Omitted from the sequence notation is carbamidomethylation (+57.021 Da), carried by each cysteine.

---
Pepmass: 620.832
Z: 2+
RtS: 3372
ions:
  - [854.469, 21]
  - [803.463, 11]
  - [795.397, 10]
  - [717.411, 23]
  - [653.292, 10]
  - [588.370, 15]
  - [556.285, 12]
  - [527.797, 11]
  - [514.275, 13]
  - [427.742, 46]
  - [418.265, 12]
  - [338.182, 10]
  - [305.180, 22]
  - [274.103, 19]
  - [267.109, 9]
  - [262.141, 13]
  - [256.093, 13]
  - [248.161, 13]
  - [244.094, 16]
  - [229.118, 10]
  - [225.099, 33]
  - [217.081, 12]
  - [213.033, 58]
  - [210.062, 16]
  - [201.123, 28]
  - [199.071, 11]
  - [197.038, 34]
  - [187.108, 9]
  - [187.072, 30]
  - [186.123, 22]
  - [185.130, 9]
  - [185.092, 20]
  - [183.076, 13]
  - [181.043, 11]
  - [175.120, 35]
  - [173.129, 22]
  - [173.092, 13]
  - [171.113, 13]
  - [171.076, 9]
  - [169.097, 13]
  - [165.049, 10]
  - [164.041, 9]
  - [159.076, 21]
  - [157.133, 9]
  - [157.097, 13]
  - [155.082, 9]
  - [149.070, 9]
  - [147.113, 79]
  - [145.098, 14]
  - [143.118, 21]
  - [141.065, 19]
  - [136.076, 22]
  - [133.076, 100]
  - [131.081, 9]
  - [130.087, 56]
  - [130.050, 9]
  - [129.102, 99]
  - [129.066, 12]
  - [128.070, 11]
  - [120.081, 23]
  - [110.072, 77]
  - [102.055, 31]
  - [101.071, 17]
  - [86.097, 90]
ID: GESLHEGLLGTK (99%)
Modified residues: none
Calculated mass: 1239.6459 Da
Source protein: Transmembrane protein 50A (CELE_Y74C10AL.2, Q9N2X7)
Protein positions: 79-90
Species: Caenorhabditis elegans
Precursor neutral mass: 1239.649 Da
Order taken from the database: G1-E2, G7-L8
Ion assignments: 147.113 -> y(1); 248.161 -> y(2); 305.180 -> y(3); 418.265 -> y(4); 588.370 -> y(6); 717.411 -> y(7); 854.469 -> y(8); 427.742 -> y(8)(2+); 527.797 -> y(10)(2+); 187.072 -> b(2); 274.103 -> b(3); 653.292 -> b(6); 129.102 -> y(1)-H2O; 130.087 -> y(1)-NH3; 256.093 -> b(3)-H2O; 159.076 -> a(2); 338.182 -> SLH internal; 86.097 -> imm. L/I; 102.055 -> imm. E; 110.072 -> imm. H

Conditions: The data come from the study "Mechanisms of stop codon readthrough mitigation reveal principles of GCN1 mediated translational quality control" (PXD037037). Species in the dataset: Caenorhabditis elegans and Homo sapiens. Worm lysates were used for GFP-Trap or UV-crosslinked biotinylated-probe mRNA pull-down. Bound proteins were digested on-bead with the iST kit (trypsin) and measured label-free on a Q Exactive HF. The peptides result from digestion with trypsin. Recorded with HCD fragmentation (instrument: Q Exactive HF).